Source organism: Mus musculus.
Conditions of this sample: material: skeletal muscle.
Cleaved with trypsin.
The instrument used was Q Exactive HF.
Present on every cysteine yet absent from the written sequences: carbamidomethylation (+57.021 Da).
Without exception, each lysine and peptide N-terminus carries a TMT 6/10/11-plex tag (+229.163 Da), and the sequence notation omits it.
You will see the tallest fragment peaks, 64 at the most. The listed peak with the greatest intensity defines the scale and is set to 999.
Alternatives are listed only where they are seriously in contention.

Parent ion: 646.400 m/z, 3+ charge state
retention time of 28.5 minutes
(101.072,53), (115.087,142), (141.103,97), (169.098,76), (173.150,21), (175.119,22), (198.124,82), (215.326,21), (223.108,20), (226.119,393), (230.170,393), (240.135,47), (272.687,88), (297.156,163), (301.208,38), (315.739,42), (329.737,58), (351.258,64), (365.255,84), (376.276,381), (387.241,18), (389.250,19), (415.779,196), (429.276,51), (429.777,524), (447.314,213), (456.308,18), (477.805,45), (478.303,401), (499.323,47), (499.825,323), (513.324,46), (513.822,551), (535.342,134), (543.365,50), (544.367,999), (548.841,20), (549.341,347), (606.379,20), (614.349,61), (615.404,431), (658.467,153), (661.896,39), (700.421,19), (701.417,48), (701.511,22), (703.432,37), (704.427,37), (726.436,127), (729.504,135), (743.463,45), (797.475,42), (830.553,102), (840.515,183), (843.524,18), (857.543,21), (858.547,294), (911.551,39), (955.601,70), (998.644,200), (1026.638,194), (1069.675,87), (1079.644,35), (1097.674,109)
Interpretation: AKAEPAAPQAPAK (secure)
Cleavages seen: 12 of 12; Protein match: Myosin light chain 6B (Myl6b, Q8CI43); Species: Mus musculus; Neutral mass: 1936.178 Da; Order not shown by the fragments: none
Assignments: 376.276 is y1; 447.314 is y2; 544.367 is y3; 272.687 is y3^2; 615.404 is y4; 743.463 is y5; 840.515 is y6; 911.551 is y7; 1079.644 is y9; 301.208 is b1; 658.467 is b2; 329.737 is b2^2; 729.504 is b3; 365.255 is b3^2; 858.547 is b4; 429.777 is b4^2; 955.601 is b5; 478.303 is b5^2; 1026.638 is b6; 513.822 is b6^2; 1097.674 is b7; 549.341 is b7^2; 661.896 is b9^2; 726.436 is y5-NH3; 701.511 is a3; 830.553 is a4; 998.644 is a6; 1069.675 is a7; 141.103 is PA-CO internal; 169.098 is PA internal; 198.124 is PQ-CO internal; 226.119 is PQ internal; 240.135 is PAA internal; 297.156 is APQ internal; 101.072 is imm. Q; 230.170 is cleaved tag